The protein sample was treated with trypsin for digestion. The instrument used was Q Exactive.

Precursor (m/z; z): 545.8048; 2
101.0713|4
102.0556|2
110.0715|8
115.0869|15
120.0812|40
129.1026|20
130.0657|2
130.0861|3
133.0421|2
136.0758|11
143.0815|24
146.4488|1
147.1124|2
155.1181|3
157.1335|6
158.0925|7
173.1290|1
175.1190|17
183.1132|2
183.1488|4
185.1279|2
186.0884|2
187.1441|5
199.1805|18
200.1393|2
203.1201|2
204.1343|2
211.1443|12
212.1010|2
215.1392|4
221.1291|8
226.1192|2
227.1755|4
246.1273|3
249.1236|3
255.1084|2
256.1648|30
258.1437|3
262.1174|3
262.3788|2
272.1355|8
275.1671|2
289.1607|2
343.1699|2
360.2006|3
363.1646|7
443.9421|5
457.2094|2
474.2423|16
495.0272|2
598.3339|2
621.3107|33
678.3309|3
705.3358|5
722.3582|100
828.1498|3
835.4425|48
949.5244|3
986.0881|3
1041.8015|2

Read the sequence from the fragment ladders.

The precursor at m/z 545.8048, charge 2+, has a neutral mass of 1089.595 Da.

The y ions, taken from the C-terminus, build up from water plus a proton (19.018):
y1 175.1190: +156.1012 = R
y2 289.1607: +114.0417 = N
y3 360.2006: +71.0399 = A
y4 474.2423: +114.0417 = N
y5 621.3107: +147.0684 = F
y6 722.3582: +101.0475 = T
y7 835.4425: +113.0843 = L/I
Taking the last y ion from MH+ leaves 255.16 = maybe R + V; order not shown

The b series goes from the N-terminus, and its starting value is a proton (1.007):
b2 143.0815: +142.0742 = a mass that would fit A + A
b3 256.1648: +113.0833 = L/I

From these steps alone: <142.0742>LLTFNANR. Read L as L or I.

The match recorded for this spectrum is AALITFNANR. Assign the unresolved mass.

Gap 142.0742 -> AA (142.074)
The peptide's calculated mass is 1089.593 Da.

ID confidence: confident, 99%
Interpreted peaks:
175.12: y1 +R
289.16: y2 +N
360.20: y3 +A
474.24: y4 +N
621.31: y5 +F
722.36: y6 +T
835.44: y7 +I
143.08: b2 +AA
256.16: b3 +L
158.09: y1-NH3
272.14: y2-NH3
343.17: y3-NH3
705.34: y6-NH3
115.09: a2
157.13: int. AL-CO
185.13: int. AL
186.09: int. NA
187.14: int. IT-CO
199.18: int. LI-CO
215.14: int. IT
221.13: int. TF-CO
227.18: int. LI
249.12: int. TF
262.12: int. FN
363.16: int. TFN
120.08: imm. F